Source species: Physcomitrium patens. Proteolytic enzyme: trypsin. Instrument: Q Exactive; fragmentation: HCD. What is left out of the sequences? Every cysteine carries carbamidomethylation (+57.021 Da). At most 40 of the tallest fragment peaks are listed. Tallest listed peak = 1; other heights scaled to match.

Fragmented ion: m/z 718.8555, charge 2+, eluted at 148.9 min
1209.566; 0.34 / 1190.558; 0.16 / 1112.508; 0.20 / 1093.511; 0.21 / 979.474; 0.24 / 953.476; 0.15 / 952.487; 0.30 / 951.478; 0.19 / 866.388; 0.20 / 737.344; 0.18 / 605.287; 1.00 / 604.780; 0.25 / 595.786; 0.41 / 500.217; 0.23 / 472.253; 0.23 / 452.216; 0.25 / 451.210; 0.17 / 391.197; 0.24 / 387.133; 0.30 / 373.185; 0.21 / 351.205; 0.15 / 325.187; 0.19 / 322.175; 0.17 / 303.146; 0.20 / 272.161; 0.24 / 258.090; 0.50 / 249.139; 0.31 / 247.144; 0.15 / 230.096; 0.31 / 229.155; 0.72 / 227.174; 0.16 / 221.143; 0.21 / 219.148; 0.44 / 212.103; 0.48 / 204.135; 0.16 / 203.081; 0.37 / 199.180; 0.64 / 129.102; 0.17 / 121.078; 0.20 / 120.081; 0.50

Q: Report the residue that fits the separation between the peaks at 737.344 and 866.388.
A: It works out to 129.044, which fits glutamate (E) (residue mass 129.043).

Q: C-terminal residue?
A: Lysine, written K.

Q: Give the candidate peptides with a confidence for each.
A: VFPNLEDAAEFGK, firm

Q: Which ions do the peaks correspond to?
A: 120.081 is Imm-F | 129.102 is y1-H2O | 204.135 is y2 | 219.148 is a2 | 247.144 is b2 | 303.146 is y6-NH3(2+) | 325.187 is int. PNL | 351.205 is y3 | 472.253 is int. FPNL | 595.786 is y11(2+) | 605.287 is y6-NH3 | 737.344 is y7 | 866.388 is y8 | 979.474 is y9 | 1093.511 is y10 | 1190.558 is y11

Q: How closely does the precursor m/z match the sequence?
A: The calculated value is m/z 718.8564, and the resulting error is -1.3 ppm.

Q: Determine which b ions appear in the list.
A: b2.